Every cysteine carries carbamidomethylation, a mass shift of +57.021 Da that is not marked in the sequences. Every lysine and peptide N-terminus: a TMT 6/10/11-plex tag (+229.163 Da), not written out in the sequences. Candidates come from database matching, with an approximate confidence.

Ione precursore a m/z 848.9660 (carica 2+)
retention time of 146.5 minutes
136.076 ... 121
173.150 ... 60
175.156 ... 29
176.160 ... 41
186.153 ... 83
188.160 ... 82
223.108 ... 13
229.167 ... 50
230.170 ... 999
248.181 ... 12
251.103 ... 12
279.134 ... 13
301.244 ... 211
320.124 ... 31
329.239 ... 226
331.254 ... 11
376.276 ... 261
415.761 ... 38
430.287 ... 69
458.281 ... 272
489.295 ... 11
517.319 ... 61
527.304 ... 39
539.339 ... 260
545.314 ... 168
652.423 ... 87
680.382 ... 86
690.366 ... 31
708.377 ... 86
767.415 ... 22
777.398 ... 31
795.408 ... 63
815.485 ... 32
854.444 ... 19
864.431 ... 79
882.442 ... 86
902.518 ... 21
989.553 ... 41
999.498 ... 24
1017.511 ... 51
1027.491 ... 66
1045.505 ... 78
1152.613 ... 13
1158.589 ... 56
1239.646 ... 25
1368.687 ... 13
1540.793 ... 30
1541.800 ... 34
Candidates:
- VESYSSYIYK, high, 99%
Bonds covered: 9 of 9; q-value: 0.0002; Measured neutral mass: 1695.917 Da; Order taken from the database: none
Assigned peaks:
136.076,imm. Y
223.108,internal-SY-CO
230.170,cleaved tag
251.103,internal-SY
301.244,a1
329.239,b1
376.276,y1
430.287,a2
458.281,b2
517.319,a3
527.304,b3-H2O
539.339,y2
545.314,b3
652.423,y3
680.382,a4
690.366,b4-H2O
708.377,b4
767.415,a5
777.398,b5-H2O
795.408,b5
815.485,y4
854.444,a6
864.431,b6-H2O
882.442,b6
902.518,y5
989.553,y6
1017.511,a7
1027.491,b7-H2O
1045.505,b7
1152.613,y7
1158.589,b8
1239.646,y8
1368.687,y9

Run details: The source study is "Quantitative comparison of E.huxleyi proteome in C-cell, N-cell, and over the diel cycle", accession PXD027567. The biological material was derived from Emiliania huxleyi. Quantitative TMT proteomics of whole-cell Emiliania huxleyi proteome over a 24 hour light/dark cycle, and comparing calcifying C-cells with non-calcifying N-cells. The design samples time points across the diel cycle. Protease: trypsin. Precursors were fragmented using HCD; instrument: Q Exactive HF.